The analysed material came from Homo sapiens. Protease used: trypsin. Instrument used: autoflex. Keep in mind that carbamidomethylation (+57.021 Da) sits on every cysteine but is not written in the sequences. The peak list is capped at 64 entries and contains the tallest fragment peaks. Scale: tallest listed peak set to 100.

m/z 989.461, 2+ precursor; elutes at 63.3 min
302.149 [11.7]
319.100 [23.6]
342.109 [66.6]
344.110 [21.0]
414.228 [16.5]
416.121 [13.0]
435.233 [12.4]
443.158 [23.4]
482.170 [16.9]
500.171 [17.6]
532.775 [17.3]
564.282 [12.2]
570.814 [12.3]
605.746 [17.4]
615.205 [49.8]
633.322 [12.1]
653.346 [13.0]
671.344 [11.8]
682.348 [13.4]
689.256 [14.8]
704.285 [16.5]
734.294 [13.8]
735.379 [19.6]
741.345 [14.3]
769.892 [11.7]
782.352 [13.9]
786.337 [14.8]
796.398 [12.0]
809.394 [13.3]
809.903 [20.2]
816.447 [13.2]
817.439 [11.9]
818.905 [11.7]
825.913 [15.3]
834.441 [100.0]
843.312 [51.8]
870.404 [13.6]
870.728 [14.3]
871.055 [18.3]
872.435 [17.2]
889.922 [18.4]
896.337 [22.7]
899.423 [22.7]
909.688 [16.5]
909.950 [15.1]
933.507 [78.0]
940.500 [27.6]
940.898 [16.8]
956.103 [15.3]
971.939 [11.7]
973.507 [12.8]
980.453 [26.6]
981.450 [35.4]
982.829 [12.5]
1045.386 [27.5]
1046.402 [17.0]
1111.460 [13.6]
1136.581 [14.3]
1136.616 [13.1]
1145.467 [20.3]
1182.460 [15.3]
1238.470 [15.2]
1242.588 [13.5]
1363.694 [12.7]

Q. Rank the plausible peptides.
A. PTHVNVSVVMAEVDGTCY
Confidence: firm, 99%

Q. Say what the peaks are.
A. int. VMA 302.149, y2 342.109, b4 435.233, y3 443.158, y4-H2O 482.170, y4 500.171, b10^2 532.775, y5 615.205, b13^2 682.348, b7 735.379, b16-H2O^2 809.903, b8-H2O 816.447, b16^2 818.905, b8 834.441, y7 843.312, b17-H2O^2 889.922, y8-H2O 896.337, b9 933.507, precursor-H2O^2 980.453, y9 1045.386, b13 1363.694